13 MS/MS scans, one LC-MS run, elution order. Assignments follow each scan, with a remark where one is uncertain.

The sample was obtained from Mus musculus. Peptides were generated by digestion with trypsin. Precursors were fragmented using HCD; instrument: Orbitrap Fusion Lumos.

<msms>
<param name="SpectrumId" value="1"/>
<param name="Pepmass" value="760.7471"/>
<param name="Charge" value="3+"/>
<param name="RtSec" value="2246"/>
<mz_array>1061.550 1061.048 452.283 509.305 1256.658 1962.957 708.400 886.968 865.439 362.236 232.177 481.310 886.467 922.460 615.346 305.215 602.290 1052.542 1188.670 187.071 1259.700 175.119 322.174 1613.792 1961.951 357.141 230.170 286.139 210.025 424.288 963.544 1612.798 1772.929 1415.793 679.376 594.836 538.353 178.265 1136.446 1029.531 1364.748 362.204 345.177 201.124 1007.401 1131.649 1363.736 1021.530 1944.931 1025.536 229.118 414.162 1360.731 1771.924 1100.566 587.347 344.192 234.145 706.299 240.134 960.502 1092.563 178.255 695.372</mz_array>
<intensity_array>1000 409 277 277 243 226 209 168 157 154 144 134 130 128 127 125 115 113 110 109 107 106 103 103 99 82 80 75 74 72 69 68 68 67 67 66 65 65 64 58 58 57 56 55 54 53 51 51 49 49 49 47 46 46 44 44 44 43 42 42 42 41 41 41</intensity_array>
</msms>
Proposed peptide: [+304.2071]-GFP[+15.9949]GADGVAGPK[+304.2071]GPSGER
Estimated probability: 75%
Alternative assignments: none found
Fragment annotation: [(175.119, "y1"), (305.215, "tag ion"), (357.141, "internal P[+15.9949]GAD"), (362.236, "b1"), (414.162, "internal P[+15.9949]GADG"), (481.310, "a2"), (509.305, "b2"), (594.836, "y9^2"), (602.290, "y6"), (679.376, "b4"), (708.400, "y12^2"), (865.439, "b6"), (886.467, "y16^2"), (886.968, "y16^2 13C"), (922.460, "b7"), (1021.530, "b8"), (1092.563, "b9"), (1131.649, "y8"), (1188.670, "y9"), (1259.700, "y10"), (1415.793, "y12"), (1771.924, "y16"), (1772.929, "y16 13C")]

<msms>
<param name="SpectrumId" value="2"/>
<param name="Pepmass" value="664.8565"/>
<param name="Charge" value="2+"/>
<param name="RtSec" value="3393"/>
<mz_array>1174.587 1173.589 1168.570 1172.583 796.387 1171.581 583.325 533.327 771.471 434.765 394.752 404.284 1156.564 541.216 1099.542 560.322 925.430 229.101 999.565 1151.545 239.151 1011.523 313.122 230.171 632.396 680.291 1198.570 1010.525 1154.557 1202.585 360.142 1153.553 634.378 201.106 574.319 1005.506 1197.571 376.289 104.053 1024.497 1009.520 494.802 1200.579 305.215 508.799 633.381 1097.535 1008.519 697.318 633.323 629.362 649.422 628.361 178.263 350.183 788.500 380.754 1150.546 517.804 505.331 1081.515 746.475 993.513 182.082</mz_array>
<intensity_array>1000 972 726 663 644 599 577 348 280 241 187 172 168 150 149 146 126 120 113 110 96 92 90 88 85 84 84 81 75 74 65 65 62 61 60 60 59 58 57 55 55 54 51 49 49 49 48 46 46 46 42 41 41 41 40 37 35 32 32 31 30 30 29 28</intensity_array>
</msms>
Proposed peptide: [+304.2071]-VEVRPMMY
Estimated probability: 99%
Alternative assignments: none found
Fragment annotation: [(104.053, "imm. M"), (182.082, "y1"), (305.215, "tag ion"), (313.122, "y2"), (360.142, "internal PMM"), (376.289, "a1"), (394.752, "b4^2"), (404.284, "b1"), (434.765, "b5-NH3^2"), (505.331, "a2"), (508.799, "b6^2"), (533.327, "b2"), (541.216, "y4"), (574.319, "b7^2"), (632.396, "b3"), (680.291, "y5-NH3"), (697.318, "y5"), (771.471, "b4-NH3"), (788.500, "b4"), (796.387, "y6"), (925.430, "y7"), (999.565, "b6-NH3")]

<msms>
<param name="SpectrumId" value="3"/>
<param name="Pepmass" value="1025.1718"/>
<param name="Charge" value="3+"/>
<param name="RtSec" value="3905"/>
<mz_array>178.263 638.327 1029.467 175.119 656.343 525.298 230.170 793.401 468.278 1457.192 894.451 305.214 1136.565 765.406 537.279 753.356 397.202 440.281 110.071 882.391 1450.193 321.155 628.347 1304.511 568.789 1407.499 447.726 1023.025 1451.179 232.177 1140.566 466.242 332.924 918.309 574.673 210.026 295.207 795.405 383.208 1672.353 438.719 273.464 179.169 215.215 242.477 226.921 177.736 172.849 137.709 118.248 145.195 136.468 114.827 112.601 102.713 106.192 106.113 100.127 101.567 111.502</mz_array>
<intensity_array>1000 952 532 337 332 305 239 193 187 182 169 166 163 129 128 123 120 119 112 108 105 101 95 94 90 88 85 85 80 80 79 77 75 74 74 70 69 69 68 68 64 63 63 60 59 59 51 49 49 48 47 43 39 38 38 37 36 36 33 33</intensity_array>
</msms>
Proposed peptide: [+304.2071]-YGMHTLEISK[+304.2071]C[+57.0215]DFEDTAQYR isolated at M+1
Estimated probability: 99%
Alternative assignments: none found
Fragment annotation: [(110.071, "imm. H"), (175.119, "y1"), (305.214, "tag ion"), (321.155, "y2-NH3"), (397.202, "b4^2"), (438.719, "b5-H2O^2"), (440.281, "a1"), (447.726, "b5^2"), (466.242, "y3"), (468.278, "b1"), (525.298, "b2"), (537.279, "y4"), (568.789, "b7^2"), (628.347, "a3"), (638.327, "y5"), (656.343, "b3"), (753.356, "y6"), (765.406, "a4"), (793.401, "b4"), (795.405, "internal SK[+304.2071]C[+57.0215]D"), (882.391, "y7"), (894.451, "b5"), (1029.467, "y8"), (1136.565, "b7"), (1140.566, "y16^2"), (1304.511, "y10")]

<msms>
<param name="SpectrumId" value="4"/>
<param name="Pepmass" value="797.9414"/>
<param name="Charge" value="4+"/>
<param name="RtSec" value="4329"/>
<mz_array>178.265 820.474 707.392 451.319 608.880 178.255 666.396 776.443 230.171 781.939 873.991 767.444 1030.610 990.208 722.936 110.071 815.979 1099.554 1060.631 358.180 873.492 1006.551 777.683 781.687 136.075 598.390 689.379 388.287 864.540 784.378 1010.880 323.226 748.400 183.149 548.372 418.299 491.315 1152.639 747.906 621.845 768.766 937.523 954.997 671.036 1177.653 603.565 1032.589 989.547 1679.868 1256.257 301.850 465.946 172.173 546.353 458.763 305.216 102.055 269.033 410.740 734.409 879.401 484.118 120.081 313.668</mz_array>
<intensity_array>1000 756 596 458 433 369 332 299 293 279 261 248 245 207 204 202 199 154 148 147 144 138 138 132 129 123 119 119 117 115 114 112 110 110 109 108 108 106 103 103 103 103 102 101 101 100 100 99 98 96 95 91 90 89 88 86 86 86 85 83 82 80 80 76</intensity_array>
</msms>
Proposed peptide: [+304.2071]-SVSELPIM[+15.9949]HQDWLN[+0.9840]GK[+304.2071]EFK[+304.2071] isolated at M+1
Estimated probability: 90%
Alternative assignments: none found
Fragment annotation: [(102.055, "imm. E"), (110.071, "imm. H"), (120.081, "imm. F"), (305.216, "tag ion"), (358.180, "internal PIM[+15.9949]"), (451.319, "y1"), (491.315, "b2"), (598.390, "y2"), (608.880, "y5^2"), (666.396, "y6^2"), (671.036, "y11^3"), (689.379, "b4-H2O"), (707.392, "b4"), (722.936, "y7^2"), (781.687, "precursor-CH4SO^4"), (781.939, "precursor-CH4SO^4 13C"), (815.979, "y8^2"), (820.474, "b5"), (873.492, "y9^2"), (873.991, "y9^2 13C"), (937.523, "y10^2"), (1030.610, "b7"), (1177.653, "b8"), (1679.868, "b12-CH4SO")]

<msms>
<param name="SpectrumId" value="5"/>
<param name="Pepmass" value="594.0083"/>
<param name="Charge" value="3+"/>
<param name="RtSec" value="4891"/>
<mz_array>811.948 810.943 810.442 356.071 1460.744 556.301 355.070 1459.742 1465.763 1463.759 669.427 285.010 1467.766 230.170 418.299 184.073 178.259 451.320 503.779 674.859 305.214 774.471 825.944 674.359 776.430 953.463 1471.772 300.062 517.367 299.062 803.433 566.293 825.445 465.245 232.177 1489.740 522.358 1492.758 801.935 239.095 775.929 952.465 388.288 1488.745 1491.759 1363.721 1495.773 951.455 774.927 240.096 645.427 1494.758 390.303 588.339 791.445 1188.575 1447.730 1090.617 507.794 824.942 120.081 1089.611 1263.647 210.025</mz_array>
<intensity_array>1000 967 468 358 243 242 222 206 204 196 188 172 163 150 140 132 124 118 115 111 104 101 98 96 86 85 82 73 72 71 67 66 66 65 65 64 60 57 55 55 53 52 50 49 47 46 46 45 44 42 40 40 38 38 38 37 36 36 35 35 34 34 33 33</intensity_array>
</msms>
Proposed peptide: [+304.2071]-LVQEVTDFAK[+304.2071] and a sodium ion in place of a proton (+21.982 Da), position not fixed by the fragments
Estimated probability: 40%
Alternative assignments: none found
Fragment annotation: [(120.081, "imm. F"), (305.214, "tag ion"), (390.303, "a1"), (418.299, "b1"), (451.320, "y1"), (503.779, "y6^2"), (517.367, "b2"), (522.358, "y2"), (588.339, "precursor-NH3^3"), (645.427, "b3"), (669.427, "y3"), (774.471, "b4"), (1263.647, "y8")]

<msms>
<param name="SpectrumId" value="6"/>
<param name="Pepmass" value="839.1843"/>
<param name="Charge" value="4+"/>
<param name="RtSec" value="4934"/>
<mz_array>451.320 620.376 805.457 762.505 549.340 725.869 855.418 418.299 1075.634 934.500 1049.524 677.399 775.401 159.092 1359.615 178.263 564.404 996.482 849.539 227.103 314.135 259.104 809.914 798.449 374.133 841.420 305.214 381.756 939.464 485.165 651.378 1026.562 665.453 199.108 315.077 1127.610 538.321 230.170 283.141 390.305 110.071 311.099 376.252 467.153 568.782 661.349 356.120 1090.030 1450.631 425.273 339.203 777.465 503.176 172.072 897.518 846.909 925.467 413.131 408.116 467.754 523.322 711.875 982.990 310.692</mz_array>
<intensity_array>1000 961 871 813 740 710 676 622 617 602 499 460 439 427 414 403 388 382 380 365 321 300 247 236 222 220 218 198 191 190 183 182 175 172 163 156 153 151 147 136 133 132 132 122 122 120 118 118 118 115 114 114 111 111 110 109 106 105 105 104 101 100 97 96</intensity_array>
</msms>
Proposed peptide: [+304.2071]-AFQFVETHGEVC[+57.0215]PANWTPESPTIK[+304.2071]
Estimated probability: 99%
Alternative assignments: none found
Fragment annotation: [(110.071, "imm. H"), (159.092, "imm. W"), (199.108, "internal TP"), (227.103, "internal PE"), (283.141, "internal PAN"), (305.214, "tag ion"), (314.135, "internal PES"), (376.252, "b1"), (381.756, "y4^2"), (425.273, "y5^2"), (451.320, "y1"), (523.322, "b2"), (538.321, "y7^2"), (564.404, "y2"), (651.378, "b3"), (661.349, "b9^2"), (665.453, "y3"), (725.869, "b10^2"), (762.505, "y4"), (775.401, "b11^2"), (798.449, "b4"), (846.909, "b12-NH3^2"), (849.539, "y5"), (855.418, "b12^2"), (897.518, "b5"), (939.464, "b14^2"), (996.482, "b15^2"), (1026.562, "b6"), (1075.634, "y7"), (1127.610, "b7")]

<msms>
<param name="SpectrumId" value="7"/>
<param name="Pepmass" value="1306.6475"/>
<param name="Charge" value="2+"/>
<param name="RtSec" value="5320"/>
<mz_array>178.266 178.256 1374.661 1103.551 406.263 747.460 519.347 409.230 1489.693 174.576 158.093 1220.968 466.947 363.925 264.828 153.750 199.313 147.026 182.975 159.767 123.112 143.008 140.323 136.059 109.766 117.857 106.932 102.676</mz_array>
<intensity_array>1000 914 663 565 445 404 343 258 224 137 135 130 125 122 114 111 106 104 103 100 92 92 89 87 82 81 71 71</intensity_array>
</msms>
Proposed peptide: [+304.2071]-TIIDMSSAN[+0.9840]GVDYVIMGMPHR
Estimated probability: 85%
Alternative assignments: none found
Fragment annotation: [(158.093, "y1-NH3"), (406.263, "b1"), (409.230, "y3"), (519.347, "b2"), (747.460, "b4"), (1103.551, "y9"), (1374.661, "y12"), (1489.693, "y13")]

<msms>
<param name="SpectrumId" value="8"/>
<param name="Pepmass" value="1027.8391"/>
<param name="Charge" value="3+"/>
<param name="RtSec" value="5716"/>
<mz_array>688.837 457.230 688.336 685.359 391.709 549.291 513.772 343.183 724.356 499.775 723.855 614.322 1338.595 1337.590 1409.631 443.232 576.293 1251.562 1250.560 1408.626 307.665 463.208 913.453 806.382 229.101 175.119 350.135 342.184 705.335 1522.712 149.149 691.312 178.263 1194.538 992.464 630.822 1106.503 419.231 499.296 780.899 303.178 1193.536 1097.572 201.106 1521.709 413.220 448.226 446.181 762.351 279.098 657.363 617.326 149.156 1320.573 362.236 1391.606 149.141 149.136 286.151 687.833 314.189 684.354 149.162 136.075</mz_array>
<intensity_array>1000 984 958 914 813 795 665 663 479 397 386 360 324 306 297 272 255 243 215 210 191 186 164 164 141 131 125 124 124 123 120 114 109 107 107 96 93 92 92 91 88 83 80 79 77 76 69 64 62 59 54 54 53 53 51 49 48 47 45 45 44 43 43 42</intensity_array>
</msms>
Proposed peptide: [+304.2071]-GHDAPMIAYDALLASGSNWTELC[+57.0215]QR isolated at M+1
Estimated probability: 99%
Alternative assignments: none found
Fragment annotation: [(136.075, "imm. Y"), (175.119, "y1"), (201.106, "internal PM-CO"), (229.101, "internal PM"), (279.098, "internal YD"), (286.151, "y2-NH3"), (303.178, "y2"), (307.665, "b3^2"), (342.184, "internal PMI"), (343.183, "b4^2"), (350.135, "internal AYD"), (362.236, "b1"), (391.709, "b5^2"), (413.220, "internal APMI"), (446.181, "y3-NH3"), (448.226, "b6-H2O^2"), (457.230, "b6^2"), (463.208, "y3"), (499.296, "b2"), (513.772, "b7^2"), (549.291, "b8^2"), (576.293, "y4"), (614.322, "b3"), (630.822, "b9^2"), (657.363, "a4"), (685.359, "b4"), (688.336, "b10^2"), (688.837, "b10^2 13C"), (691.312, "internal PMIAYD"), (705.335, "y5"), (723.855, "b11^2"), (724.356, "b11^2 13C"), (806.382, "y6"), (913.453, "b6"), (992.464, "y7"), (1097.572, "b8"), (1106.503, "y8"), (1193.536, "y9"), (1194.538, "y9 13C"), (1250.560, "y10"), (1251.562, "y10 13C"), (1320.573, "y11-NH3"), (1337.590, "y11"), (1338.595, "y11 13C"), (1391.606, "y12-NH3"), (1408.626, "y12"), (1409.631, "y12 13C"), (1521.709, "y13"), (1522.712, "y13 13C")]

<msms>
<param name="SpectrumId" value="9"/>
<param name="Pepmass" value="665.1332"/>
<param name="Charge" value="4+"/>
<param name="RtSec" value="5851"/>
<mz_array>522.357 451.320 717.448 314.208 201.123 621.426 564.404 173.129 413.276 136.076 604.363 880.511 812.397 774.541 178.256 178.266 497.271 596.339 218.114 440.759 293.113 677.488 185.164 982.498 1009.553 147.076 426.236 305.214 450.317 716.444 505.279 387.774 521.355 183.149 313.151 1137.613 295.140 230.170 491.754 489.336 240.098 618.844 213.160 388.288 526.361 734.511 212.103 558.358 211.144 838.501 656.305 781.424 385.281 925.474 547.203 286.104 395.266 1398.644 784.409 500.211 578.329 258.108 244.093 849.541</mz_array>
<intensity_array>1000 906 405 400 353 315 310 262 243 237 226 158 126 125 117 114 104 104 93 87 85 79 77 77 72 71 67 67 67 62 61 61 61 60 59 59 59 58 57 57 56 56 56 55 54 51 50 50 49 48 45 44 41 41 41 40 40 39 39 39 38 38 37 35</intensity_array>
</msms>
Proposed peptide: SLLVIPNTLAVNAAQDSTDLVAK[+304.2071]
Estimated probability: 90%
Alternative assignments: none found
Fragment annotation: [(173.129, "a2"), (183.149, "internal IP-CO"), (185.164, "internal LV-CO"), (201.123, "b2"), (211.144, "internal IP"), (212.103, "internal PN"), (213.160, "internal LV"), (244.093, "internal QD"), (295.140, "internal PNT-H2O"), (305.214, "tag ion"), (313.151, "internal PNT"), (314.208, "b3"), (385.281, "a4"), (395.266, "b4-H2O"), (413.276, "b4"), (426.236, "internal IPNT"), (451.320, "y1"), (497.271, "internal PNTLA"), (522.357, "y2"), (526.361, "b5"), (596.339, "internal PNTLAV"), (621.426, "y3"), (734.511, "y4"), (838.501, "b8"), (849.541, "y5")]

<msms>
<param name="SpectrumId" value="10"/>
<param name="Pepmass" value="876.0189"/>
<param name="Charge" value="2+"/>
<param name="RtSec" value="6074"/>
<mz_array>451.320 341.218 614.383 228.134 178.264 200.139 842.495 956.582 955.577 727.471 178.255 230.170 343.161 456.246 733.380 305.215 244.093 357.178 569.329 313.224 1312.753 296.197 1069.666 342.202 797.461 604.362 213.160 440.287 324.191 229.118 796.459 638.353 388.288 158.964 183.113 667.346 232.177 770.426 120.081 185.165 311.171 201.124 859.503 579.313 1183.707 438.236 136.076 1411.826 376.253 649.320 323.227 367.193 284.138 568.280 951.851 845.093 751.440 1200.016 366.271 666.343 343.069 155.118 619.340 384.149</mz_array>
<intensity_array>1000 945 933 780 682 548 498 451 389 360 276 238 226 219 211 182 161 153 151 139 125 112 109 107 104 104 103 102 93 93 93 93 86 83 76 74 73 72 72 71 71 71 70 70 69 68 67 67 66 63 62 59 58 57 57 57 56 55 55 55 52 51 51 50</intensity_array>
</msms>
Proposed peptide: NLLVENIIDIYK[+304.2071]
Estimated probability: 99%
Alternative assignments: none found
Fragment annotation: [(136.076, "imm. Y"), (185.165, "internal LV-CO"), (200.139, "a2"), (201.124, "internal VE-CO"), (213.160, "internal LV"), (228.134, "b2"), (229.118, "internal VE"), (244.093, "internal EN"), (305.215, "tag ion"), (313.224, "a3"), (324.191, "b3-NH3"), (341.218, "b3"), (342.202, "internal LVE"), (343.161, "internal VEN"), (357.178, "internal ENI"), (440.287, "b4"), (451.320, "y1"), (456.246, "internal LVEN"), (569.329, "b5"), (614.383, "y2"), (666.343, "b6-NH3"), (727.471, "y3"), (796.459, "b7"), (842.495, "y4"), (955.577, "y5"), (956.582, "y5 13C")]

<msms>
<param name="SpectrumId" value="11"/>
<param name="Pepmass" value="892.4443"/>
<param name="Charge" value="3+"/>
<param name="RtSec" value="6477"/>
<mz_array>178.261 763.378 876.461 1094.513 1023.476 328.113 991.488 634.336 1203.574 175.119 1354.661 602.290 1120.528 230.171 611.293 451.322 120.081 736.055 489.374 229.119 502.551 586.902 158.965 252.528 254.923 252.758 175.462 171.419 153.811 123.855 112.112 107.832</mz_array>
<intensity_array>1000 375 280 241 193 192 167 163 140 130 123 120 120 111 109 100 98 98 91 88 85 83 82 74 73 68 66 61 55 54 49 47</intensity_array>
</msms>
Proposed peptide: [+304.2071]-EAEELDETVFLASFEEINER isolated at M+1
Estimated probability: 90%
Alternative assignments: none found
Fragment annotation: [(120.081, "imm. F"), (175.119, "y1"), (229.119, "internal LD"), (634.336, "b3"), (763.378, "b4"), (876.461, "b5"), (991.488, "b6"), (1023.476, "y8"), (1094.513, "y9"), (1120.528, "b7"), (1203.574, "b8-H2O"), (1354.661, "y11")]

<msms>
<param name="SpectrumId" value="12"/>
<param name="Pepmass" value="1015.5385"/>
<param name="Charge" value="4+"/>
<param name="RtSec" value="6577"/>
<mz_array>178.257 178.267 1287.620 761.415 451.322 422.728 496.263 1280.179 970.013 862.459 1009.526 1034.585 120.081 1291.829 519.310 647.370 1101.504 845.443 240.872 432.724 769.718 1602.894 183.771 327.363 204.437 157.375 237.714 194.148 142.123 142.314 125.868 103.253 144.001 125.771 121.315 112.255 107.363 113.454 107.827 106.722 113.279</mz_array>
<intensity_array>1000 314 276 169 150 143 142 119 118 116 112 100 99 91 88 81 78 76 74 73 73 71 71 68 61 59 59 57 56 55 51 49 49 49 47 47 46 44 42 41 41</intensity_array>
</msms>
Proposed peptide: [+304.2071]-DVQNTFYDIVAEFGPMEHTQAVDYVK[+304.2071]K[+304.2071] isolated at M+2
Estimated probability: 85%
Alternative assignments: [+304.2071]-DVQNTFYDIVAEFGPMEHTQ[+0.9840]AVDYVK[+304.2071]K[+304.2071] isolated at M+1, 5%
The 1 Da shift has two readings: isotope or deamidation.
Fragment annotation (best match): [(120.081, "imm. F"), (451.322, "y1"), (519.310, "b2"), (647.370, "b3"), (761.415, "b4"), (845.443, "b5-NH3"), (862.459, "b5"), (1009.526, "b6"), (1287.620, "b8")]

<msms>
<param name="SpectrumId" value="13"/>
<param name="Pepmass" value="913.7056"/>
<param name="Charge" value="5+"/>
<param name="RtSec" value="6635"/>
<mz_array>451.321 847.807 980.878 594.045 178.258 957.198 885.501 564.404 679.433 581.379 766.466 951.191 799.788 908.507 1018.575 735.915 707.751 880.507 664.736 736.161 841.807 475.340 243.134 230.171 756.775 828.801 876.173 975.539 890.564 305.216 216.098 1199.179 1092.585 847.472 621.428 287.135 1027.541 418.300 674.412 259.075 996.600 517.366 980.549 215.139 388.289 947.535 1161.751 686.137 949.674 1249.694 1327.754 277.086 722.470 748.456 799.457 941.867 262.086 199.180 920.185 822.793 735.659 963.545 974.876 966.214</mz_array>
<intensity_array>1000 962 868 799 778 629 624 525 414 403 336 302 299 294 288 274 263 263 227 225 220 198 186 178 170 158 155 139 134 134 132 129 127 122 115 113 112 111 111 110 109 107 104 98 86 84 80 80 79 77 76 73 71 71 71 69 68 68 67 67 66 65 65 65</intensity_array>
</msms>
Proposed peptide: [+304.2071]-IVK[+304.2071]PN[+0.9840]GEK[+304.2071]PDEFESGISQALLELEM[+15.9949]NSDLK[+304.2071]
Estimated probability: 98%
Alternative assignments: none found
Fragment annotation: [(215.139, "internal LE-CO"), (216.098, "internal SQ"), (243.134, "internal LE"), (259.075, "internal EM[+15.9949]-H2O"), (262.086, "internal M[+15.9949]N"), (277.086, "internal EM[+15.9949]"), (287.135, "internal SQA"), (305.216, "tag ion"), (418.300, "b1"), (451.321, "y1"), (475.340, "b3^2"), (517.366, "b2"), (564.404, "y2"), (581.379, "b5^2"), (594.045, "b8^3"), (664.736, "b10^3"), (674.412, "b7^2"), (679.433, "y3"), (707.751, "b11^3"), (748.456, "y4-H2O"), (756.775, "b12^3"), (766.466, "y4"), (799.788, "b13^3"), (828.801, "b14^3"), (847.807, "b15^3"), (880.507, "y5"), (885.501, "b16^3"), (890.564, "b8^2"), (949.674, "b3"), (957.198, "b18^3"), (963.545, "y6-CH4SO"), (980.878, "b19^3"), (996.600, "b10^2"), (1018.575, "b20^3"), (1027.541, "y6"), (1092.585, "y7-CH4SO"), (1161.751, "b5"), (1199.179, "b13^2"), (1327.754, "b16^2")]